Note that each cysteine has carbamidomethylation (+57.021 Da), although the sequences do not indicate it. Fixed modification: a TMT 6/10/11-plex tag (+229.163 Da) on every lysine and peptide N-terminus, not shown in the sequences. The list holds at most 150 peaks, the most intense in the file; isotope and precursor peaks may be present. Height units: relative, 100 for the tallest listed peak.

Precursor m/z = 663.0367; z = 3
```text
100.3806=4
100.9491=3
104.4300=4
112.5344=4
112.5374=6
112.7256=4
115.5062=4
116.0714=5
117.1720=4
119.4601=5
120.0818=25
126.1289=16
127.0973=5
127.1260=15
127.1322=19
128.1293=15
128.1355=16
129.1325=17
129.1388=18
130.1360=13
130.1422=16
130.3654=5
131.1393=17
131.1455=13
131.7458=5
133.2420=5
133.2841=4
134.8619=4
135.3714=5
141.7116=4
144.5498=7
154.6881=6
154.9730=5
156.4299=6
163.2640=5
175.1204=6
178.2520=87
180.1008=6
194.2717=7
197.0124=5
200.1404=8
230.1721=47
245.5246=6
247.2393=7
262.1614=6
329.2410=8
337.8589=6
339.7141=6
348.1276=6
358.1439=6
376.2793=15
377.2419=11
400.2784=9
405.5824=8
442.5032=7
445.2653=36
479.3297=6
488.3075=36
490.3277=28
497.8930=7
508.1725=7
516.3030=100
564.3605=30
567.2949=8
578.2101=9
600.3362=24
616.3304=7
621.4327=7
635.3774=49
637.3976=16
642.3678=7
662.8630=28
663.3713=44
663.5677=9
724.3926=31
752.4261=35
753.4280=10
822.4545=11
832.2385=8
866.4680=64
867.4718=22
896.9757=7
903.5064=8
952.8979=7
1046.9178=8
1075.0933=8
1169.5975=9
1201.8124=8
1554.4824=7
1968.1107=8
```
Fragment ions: 376.28 y_1, 564.36 y_3, 724.39 y_4, 377.24 b_1, 490.33 b_2, 637.40 b_3, 752.43 b_4, 866.47 b_5, 120.08 immonium F, 230.17 cleaved tag, 126.13 reporter ion, 127.13 reporter ion, 127.13 reporter ion, 128.13 reporter ion, 128.14 reporter ion, 129.13 reporter ion, 129.14 reporter ion, 130.14 reporter ion, 130.14 reporter ion, 131.14 reporter ion, 131.15 reporter ion, 753.43 b_4 isotope, 867.47 b_5 isotope
Top candidate: FLFDNIGNLCSTK
Posterior probability: 0.99
PTMs: only the fixed ones | Elemental formula: C84[13C]8H145N19[15N]2O25S | Calculated monoisotopic mass: 1986.0650 Da | Mass error: +11.7 ppm | Intensity explained: 40% | Cleavages seen: 8 of 12 | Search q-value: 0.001 | From protein: ATPase (Dhaf_4450, B8FVQ3) | Protein's organism: Desulfitobacterium hafniense | Measured neutral mass: 1986.088 Da | Order taken from the database: I6-L9, S11-T12

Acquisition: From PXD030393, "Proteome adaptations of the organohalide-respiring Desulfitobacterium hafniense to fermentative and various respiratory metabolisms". The sample under study is from Desulfitobacterium hafniense DCB-2. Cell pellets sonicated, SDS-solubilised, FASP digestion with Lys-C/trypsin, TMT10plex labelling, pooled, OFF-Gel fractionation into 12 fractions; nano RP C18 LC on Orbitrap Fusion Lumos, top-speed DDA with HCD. Conditions of this sample: strain: DCB-2; material: cells; extract: OFF-Gel peptide fraction; fraction: 05. Proteins were digested with trypsin. Instrument used: Orbitrap Fusion Lumos. Fragmentation used: HCD.